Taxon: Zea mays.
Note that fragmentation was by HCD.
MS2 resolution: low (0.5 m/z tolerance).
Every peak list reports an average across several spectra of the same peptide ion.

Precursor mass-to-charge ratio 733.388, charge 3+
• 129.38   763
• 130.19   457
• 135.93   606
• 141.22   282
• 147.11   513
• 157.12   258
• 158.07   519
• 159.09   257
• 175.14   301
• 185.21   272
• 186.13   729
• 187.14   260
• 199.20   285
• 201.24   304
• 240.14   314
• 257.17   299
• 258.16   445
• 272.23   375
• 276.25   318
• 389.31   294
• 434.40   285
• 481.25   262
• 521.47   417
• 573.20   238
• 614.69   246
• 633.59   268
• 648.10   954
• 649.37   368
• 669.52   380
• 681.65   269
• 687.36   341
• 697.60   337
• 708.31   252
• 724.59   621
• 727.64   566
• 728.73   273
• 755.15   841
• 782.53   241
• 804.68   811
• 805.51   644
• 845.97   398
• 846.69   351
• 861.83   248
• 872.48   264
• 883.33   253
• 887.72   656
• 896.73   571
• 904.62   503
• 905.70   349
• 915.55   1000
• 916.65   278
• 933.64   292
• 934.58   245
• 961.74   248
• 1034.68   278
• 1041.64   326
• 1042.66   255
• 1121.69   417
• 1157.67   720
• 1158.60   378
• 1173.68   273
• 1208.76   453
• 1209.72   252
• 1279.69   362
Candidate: RC(+57.02)GVLTVEIEHVDVTTLEK, secure, 99%
Mods: carbamidomethylation on C2
Order taken from the database: C2-T6, V7-E8, I9-E10
Peak assignments: [(147.11, "y1"), (276.25, "y2"), (389.31, "y3"), (805.51, "y7"), (904.62, "y8"), (1041.64, "y9"), (521.47, "y9^2"), (681.65, "y18^3"), (687.36, "b6"), (915.55, "b8"), (1157.67, "b10"), (648.10, "b11^2"), (697.60, "b12^2"), (755.15, "b13^2"), (804.68, "b14^2"), (633.59, "y11-18^2"), (727.64, "precursor-18^3"), (916.65, "b8 iso1"), (1042.66, "y9 iso1"), (1158.60, "b10 iso1")]